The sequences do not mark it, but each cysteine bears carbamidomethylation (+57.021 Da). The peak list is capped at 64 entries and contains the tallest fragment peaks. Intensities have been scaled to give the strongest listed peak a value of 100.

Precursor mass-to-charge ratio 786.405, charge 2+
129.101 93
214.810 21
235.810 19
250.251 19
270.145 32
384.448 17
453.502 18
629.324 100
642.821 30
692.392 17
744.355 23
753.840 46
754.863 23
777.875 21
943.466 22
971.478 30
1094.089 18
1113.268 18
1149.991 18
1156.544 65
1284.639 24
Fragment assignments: 629.324 (y5), 744.355 (y6), 971.478 (y8), 1156.544 (y10), 1284.639 (y11), 642.821 (y11(2+)), 943.466 (b9), 270.145 (b3-H2O), 777.875 (precursor-NH3(2+))
First choice: STVKGQNLDPEEVR
Probability: 90%
Elemental formula: C65H110N20O25
Intensity explained: 51%
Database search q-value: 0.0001
Protein match: Xylulose 5-phosphate/Fructose 6-phosphate phosphoketolase N-terminal domain-containing protein (ASPBRDRAFT_137379, A0A1L9U589)
Position in protein: 18-31
Protein's organism: Aspergillus brasiliensis
Stretches of unproven order: S1-V3, G5-Q6, N7-L8, P10-R14

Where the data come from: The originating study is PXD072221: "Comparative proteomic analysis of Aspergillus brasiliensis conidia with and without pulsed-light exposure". The sample material stems from Aspergillus brasiliensis CBS 101740. Conditions of this sample: strain: CBS 101740; material: conidia; treatment: untreated control; dose: 0 J/cm2. enzyme=trypsin. MS instrument: Q Exactive HF.